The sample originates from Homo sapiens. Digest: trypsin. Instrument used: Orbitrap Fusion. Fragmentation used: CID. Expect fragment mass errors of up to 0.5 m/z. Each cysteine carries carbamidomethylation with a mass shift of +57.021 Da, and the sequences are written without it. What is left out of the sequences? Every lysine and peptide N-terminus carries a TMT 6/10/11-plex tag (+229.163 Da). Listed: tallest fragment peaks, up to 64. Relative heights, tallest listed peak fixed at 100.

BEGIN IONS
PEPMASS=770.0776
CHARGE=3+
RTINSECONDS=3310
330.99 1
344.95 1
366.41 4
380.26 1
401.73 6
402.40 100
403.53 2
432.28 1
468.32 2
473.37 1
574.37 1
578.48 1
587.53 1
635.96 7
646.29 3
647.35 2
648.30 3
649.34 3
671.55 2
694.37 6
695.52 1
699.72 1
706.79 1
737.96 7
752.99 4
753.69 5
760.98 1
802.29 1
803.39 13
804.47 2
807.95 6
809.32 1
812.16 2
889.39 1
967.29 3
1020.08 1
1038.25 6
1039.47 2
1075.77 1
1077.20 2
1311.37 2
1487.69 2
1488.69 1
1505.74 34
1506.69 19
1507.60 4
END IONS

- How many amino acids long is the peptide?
  18 residues in total.

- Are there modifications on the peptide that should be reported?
  No reportable modification.

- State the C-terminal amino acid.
  R = arginine.

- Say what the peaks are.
  402.40  b3++
635.96  b8++
694.37  y6+
695.52  y6+ iso1
753.69  y15++
803.39  b3+
804.47  b3+ iso1
807.95  b12++
1038.25  y10+
1487.69  y15-H2O+
1488.69  y15-H2O+ iso1
1505.74  y15+
1506.69  y15+ iso1

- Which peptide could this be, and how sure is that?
  KTDPPSADAGTDYVGISR
Certainty: 99%
Close rivals: none in contention

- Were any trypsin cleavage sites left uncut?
  Missed cleavage count: 1; located after K1.

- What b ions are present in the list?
  b3, b8 and b12.

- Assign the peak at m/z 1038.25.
  Ion: y10+. m/z: 1038.25. Corresponds to the last 10 residues (AGTDYVGISR), charge 1+.

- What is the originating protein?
  FRAS1-related extracellular matrix protein 2 (FREM2, Q5SZK8), residues 2049 to 2066.